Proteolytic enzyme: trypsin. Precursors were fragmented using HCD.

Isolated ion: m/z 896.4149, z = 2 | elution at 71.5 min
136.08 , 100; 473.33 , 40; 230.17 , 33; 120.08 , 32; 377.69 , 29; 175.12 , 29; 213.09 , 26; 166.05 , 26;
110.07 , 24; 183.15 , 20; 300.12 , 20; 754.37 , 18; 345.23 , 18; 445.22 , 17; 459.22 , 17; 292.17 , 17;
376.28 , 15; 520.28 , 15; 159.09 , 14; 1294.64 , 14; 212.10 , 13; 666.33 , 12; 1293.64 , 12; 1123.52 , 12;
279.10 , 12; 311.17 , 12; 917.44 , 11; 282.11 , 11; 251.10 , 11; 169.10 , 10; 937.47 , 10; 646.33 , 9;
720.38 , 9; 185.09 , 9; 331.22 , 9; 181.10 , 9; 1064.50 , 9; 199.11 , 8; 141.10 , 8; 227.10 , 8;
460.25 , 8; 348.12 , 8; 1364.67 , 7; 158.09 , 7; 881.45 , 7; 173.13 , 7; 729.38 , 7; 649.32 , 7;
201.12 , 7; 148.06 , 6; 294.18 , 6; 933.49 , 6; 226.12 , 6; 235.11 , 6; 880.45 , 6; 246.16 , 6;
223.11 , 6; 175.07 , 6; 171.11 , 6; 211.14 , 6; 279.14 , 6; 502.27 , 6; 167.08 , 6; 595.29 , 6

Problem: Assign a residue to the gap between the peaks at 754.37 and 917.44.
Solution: The interval measures 163.07 and matches tyrosine (Y), residue mass 163.06.

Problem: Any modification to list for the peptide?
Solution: Yes. Modification list: a TMT 6/10/11-plex tag on the N-terminus and oxidation on M13.

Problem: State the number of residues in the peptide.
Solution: The peptide has 13 residues.

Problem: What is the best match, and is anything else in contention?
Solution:
  [+229.1629]-THGNDYFQSFSIM[+15.9949]	confident, 99%

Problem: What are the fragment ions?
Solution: 166.05 is y1; 279.14 is y2; 331.22 is b1; 754.37 is b5; 917.44 is b6; 459.22 is b6^2; 1064.50 is b7; 110.07 is immonium H; 120.08 is immonium F; 136.08 is immonium Y; 230.17 is cleaved tag

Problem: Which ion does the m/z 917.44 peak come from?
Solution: The ion b6 accounts for m/z 917.44: the first 6 residues (THGNDY), charge 1+.

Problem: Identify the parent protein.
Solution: NADH-ubiquinone oxidoreductase chain 4L (mt:ND4L, P18934), residues 84 to 96; number of other genes with the same peptide: 1.

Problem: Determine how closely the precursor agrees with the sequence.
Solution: The calculated m/z comes out at 896.4141, for an error of +0.9 ppm.

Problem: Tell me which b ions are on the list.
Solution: b1, b5, b6 and b7.